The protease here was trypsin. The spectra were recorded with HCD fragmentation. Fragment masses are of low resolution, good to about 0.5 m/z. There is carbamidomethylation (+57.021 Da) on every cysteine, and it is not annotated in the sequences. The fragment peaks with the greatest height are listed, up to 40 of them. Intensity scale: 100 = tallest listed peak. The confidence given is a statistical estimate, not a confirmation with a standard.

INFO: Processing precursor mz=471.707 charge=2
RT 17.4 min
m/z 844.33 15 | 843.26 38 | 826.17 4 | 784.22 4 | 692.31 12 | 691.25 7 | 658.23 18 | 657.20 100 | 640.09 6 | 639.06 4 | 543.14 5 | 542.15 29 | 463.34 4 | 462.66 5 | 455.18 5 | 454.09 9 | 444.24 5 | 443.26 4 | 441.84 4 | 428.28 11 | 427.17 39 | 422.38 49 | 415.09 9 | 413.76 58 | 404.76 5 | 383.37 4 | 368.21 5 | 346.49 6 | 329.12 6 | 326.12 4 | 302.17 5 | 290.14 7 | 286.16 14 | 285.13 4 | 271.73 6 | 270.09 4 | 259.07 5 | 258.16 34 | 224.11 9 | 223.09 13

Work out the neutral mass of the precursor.
941.399 Da, calculated as (m/z − 1.00728) × 2.

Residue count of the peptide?
It contains 7 residues.

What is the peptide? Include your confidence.
VWDDHDR, 99%

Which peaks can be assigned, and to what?
  657.20 y5
  422.38 y6 2+
  427.17 y3
  843.26 y6
  258.16 a2
  542.15 y4
  658.23 y5 isotope
  844.33 y6 isotope
  286.16 b2
  428.28 y3 isotope
  290.14 y2
  271.73 y4 2+
  329.12 y5 2+
  462.66 precursor-H2O 2+
  543.14 y4 isotope

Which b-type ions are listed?
b2.

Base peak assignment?
m/z 657.20 is y5: the last 5 residues (DDHDR), charge 1+.

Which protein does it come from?
2,3-dihydroxybenzoate-AMP ligase (dhbE, P40871), residues 365 to 371.